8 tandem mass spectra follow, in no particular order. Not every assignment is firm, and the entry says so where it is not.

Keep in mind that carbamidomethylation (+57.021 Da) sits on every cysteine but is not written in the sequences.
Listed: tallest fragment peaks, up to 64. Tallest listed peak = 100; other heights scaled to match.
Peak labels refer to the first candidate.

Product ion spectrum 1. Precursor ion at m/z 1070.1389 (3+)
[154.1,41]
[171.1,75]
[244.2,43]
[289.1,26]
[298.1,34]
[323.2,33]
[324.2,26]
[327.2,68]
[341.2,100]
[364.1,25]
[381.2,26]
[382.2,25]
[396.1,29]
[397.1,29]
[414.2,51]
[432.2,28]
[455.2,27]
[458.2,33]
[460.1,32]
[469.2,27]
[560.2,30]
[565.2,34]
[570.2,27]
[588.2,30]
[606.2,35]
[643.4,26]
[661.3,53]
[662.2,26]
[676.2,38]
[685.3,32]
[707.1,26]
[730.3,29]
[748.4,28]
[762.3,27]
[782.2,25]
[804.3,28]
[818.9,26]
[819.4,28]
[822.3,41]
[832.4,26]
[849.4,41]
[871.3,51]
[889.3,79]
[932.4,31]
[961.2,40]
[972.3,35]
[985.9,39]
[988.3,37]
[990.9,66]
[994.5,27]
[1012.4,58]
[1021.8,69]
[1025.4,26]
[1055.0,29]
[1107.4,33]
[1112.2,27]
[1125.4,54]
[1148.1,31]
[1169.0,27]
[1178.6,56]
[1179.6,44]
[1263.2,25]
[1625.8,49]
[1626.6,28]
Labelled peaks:
mz,ion
244.2,y2
661.3,y7
748.4,y8
849.4,y9
1012.4,y10
1125.4,y11
1112.2,y20++
432.2,b5
889.3,b9
782.2,b15++
985.9,b18++
730.3,y8-H2O
832.4,y9-NH3
994.5,y10-H2O
662.2,y7 M+1
Candidates, best first:
1. SASGECPAEPMDSEDM(+15.99)LFILYTSGTTGTPK | 0.65
2. SASGECPAEPM(+15.99)DSEDMLFILYTSGTTGTPK | 0.20
Same sequence; the site is what is uncertain.
Organism: Trichodesmium erythraeum

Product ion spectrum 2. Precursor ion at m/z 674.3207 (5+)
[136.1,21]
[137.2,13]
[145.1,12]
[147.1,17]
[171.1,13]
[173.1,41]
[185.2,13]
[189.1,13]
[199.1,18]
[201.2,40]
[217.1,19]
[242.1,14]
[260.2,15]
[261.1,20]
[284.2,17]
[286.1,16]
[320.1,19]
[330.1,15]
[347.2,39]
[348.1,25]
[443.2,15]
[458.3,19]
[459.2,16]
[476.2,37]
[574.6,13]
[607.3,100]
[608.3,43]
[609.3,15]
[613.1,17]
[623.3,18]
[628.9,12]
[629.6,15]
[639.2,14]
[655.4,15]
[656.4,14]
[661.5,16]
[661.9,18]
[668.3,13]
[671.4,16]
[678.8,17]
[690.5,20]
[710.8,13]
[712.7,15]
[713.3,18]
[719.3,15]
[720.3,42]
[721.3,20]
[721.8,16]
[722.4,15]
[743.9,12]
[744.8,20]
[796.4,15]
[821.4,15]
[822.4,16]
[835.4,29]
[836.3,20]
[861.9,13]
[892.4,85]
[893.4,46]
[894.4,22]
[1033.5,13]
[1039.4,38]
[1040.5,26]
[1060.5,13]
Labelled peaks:
mz,ion
147.1,y1
260.2,y2
347.2,y3
476.2,y4
607.3,y5
720.3,y6
835.4,y7
892.4,y8
1039.4,y9
201.2,b2
713.3,b7
822.4,b15++
242.1,y2-H2O
173.1,a2
458.3,a5 or y4-H2O
136.1,Y immonium
608.3,y5 M+1
721.3,y6 M+1
836.3,y7 M+1
893.4,y8 M+1
Candidates, best first:
1. LSTAIARPETQVHTHM(+15.99)CYSEFGDIMESIK | 0.99
Bonds covered: 12 of 28
Organism: Trichodesmium erythraeum
Order not fixed by the main ion series: L1-S2, T3-R7, P8-H15, M16-E20

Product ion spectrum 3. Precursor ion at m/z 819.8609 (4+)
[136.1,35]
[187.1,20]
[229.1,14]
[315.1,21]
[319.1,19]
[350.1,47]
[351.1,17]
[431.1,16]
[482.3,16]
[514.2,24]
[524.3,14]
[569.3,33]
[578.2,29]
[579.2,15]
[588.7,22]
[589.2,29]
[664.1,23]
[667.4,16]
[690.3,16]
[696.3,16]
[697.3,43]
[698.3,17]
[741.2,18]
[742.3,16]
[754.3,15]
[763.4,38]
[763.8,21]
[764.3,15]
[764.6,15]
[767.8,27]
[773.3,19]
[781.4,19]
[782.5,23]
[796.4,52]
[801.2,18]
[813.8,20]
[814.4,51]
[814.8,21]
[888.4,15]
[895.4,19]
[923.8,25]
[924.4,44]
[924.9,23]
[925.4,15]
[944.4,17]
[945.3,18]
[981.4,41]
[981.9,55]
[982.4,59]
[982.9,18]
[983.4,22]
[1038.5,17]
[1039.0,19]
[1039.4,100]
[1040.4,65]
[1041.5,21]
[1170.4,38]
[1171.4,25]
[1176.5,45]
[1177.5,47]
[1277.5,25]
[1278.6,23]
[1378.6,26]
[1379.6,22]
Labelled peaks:
mz,ion
319.1,y3
482.3,y4
569.3,y5
697.3,y6
796.4,y7
982.4,y8
1039.4,y9
1176.5,y10
588.7,y10++
1277.5,y11
1378.6,y12
763.4,y13++
814.4,y14++
895.4,y15++
924.4,y16++
981.9,y17++
350.1,b3
578.2,b5
741.2,b6
888.4,b7
945.3,b8
431.1,b4-H2O
136.1,Y immonium
579.2,b5 M+1
698.3,y6 M+1
1040.4,y9 M+1
1278.6,y11 M+1
1379.6,y12 M+1
Candidates, best first:
1. SDM(+15.99)VEYFGEQLDGYTFTTHGWVQSYGSR | 0.99
Bonds covered: 20 of 27
Organism: Trichodesmium erythraeum
Order not fixed by the main ion series: S1-M3, V4-E5, E9-L11, G26-R28

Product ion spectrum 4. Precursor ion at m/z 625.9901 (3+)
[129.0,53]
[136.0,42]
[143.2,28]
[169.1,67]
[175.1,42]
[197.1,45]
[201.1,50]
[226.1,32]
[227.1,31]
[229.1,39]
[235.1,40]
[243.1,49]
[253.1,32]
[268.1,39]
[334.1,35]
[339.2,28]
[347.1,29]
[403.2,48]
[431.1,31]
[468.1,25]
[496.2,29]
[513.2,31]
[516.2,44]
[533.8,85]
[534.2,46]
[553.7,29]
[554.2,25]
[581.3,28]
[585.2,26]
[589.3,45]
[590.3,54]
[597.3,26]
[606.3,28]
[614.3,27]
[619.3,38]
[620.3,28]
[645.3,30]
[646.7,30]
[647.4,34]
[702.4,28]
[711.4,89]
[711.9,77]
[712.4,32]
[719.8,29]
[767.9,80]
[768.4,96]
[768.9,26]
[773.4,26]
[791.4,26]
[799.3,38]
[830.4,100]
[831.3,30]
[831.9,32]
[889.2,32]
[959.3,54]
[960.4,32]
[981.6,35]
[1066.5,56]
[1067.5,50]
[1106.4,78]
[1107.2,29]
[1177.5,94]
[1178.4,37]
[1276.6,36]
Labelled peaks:
mz,ion
175.1,y1
534.2,y4
590.3,y11++
768.4,b7
702.4,y6-H2O
581.3,y11-H2O++
Candidates, best first:
1. ILILDEATSSLDAETER | 0.90
Bonds covered: 4 of 16
Organism: Trichodesmium erythraeum
Order not fixed by the main ion series: I1-E6, T8-A13, E14-E16

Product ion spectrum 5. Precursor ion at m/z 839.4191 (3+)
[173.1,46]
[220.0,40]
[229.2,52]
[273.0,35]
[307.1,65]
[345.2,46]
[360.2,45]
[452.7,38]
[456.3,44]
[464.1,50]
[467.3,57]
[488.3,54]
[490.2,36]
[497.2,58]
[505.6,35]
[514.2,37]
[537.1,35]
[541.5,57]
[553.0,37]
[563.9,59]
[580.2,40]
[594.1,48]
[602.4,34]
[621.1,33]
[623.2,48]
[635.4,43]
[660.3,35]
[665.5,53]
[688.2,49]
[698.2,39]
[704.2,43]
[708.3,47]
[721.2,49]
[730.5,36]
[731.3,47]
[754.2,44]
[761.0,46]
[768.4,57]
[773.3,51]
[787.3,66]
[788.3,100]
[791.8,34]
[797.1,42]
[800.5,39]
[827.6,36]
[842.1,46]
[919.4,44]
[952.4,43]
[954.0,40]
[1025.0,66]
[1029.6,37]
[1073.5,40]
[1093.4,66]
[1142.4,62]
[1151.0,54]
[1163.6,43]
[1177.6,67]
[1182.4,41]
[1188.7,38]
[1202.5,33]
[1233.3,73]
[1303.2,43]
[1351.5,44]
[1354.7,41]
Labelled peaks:
mz,ion
345.2,y3
602.4,y5
919.4,y8
721.2,y13++
1151.0,y23++
1177.6,b13
731.3,b16++
Candidates, best first:
1. TNDAAGDGTTTATVLAHAM(+15.99)VKEGLR | 0.25

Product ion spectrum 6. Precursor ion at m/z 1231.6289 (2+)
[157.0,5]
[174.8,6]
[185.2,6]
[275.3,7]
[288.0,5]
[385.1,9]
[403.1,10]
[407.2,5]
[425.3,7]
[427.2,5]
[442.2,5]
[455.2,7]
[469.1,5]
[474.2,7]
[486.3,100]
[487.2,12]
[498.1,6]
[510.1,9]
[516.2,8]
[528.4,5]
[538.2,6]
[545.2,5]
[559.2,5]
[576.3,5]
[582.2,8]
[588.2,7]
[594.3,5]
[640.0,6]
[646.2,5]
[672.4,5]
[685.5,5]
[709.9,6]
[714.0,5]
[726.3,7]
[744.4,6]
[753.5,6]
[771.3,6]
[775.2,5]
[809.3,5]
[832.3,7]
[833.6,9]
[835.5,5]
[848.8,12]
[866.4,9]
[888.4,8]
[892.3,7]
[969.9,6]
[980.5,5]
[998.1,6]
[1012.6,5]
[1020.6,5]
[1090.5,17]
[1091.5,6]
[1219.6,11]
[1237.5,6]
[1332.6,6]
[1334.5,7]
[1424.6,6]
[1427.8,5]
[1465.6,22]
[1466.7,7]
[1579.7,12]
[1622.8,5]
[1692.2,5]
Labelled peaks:
mz,ion
486.3,y4
1090.5,y10
1219.6,y11
1334.5,y12
1465.6,y13
185.2,b2
771.3,b8
469.1,y4-NH3
455.2,b5-NH3
866.4,b9-H2O
980.5,b10-NH3
487.2,y4 M+1
1091.5,y10 M+1
1466.7,y13 M+1
Candidates, best first:
1. ALATDADILLMDEAFSALDPLTR | 0.90
Bonds covered: 7 of 22
Organism: Trichodesmium erythraeum
Order not fixed by the main ion series: A1-L2, A3-I8, A14-D19, P20-R23

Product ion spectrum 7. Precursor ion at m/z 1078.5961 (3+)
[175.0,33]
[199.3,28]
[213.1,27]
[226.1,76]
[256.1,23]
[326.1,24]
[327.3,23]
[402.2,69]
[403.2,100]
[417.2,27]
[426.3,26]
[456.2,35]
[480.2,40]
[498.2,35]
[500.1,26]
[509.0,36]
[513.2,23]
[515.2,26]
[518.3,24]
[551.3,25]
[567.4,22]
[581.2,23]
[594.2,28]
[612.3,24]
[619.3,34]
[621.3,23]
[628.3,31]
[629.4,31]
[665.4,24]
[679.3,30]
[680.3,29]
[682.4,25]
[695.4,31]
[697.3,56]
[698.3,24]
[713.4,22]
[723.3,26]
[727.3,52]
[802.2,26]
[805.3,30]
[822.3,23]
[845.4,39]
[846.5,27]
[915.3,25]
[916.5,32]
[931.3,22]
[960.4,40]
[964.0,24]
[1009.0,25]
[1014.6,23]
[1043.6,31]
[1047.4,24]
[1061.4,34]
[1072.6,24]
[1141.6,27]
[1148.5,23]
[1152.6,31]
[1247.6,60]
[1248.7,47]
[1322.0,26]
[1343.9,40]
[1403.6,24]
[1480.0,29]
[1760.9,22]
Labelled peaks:
mz,ion
175.0,y1
567.4,y4
1343.9,y11
518.3,b4
619.3,b5
845.4,b7
679.3,b11++
402.2,y3-H2O
500.1,b4-H2O
846.5,b7 M+1
Candidates, best first:
1. SPWFTILLNWVIPPIILVAAFQFFMNR | 0.35

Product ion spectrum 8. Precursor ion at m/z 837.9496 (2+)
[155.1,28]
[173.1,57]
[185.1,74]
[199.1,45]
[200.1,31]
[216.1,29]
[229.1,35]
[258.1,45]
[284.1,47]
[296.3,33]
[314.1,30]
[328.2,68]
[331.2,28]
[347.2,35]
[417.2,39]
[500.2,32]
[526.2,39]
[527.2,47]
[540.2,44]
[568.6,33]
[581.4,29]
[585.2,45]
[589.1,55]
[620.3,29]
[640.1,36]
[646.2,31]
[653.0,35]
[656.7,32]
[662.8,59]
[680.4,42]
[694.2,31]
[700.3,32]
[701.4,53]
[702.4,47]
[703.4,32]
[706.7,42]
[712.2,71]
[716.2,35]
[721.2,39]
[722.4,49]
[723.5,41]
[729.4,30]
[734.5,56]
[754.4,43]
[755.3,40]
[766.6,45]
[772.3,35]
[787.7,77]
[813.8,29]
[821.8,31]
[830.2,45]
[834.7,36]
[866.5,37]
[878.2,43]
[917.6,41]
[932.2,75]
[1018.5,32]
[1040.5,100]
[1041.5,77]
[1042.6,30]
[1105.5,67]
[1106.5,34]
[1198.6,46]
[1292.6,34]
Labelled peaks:
mz,ion
347.2,y3
589.1,y5
917.6,y8
1018.5,y9
526.2,b5-H2O
527.2,b5-NH3
Candidates, best first:
1. QASQELTTNIELSLK | 0.75

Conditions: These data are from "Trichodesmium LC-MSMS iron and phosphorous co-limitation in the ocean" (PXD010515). The sample was taken from Trichodesmium erythraeum IMS101. Trichodesmium erythraeum IMS101 was grown under replete, iron-limited, phosphorus-limited and Fe/P co-limited conditions. Cell lines had been selected under 380 or 750 ppm CO2 for about 7 years. The study compares label-free proteomes across nutrient and CO2 treatments with three biological replicates each. Sample details: strain: IMS101. Enzyme: trypsin. Instrument | Orbitrap Fusion. Fragment masses are of low resolution, good to about 0.5 m/z.